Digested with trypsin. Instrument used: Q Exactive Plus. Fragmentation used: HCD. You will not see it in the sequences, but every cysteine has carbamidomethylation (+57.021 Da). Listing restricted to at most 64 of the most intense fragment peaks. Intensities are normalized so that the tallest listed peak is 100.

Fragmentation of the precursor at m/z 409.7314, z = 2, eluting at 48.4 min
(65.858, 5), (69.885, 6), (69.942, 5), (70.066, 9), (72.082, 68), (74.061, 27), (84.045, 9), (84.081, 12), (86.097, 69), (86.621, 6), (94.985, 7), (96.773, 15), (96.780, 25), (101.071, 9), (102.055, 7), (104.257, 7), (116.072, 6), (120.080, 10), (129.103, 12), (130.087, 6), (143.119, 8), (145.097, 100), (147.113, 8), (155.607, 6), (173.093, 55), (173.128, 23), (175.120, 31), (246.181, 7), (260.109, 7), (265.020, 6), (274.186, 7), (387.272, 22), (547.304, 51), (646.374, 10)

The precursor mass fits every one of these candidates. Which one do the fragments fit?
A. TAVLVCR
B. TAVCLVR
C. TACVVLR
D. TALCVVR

Answer B: TAVCLVR.

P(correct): 0.99
Peaks accounted for: 72.082 V immonium, 74.061 a1, 86.097 L/I immonium, 145.097 a2, 173.093 b2, 175.120 y1, 260.109 int. VC, 274.186 y2, 387.272 y3, 547.304 y4, 646.374 y5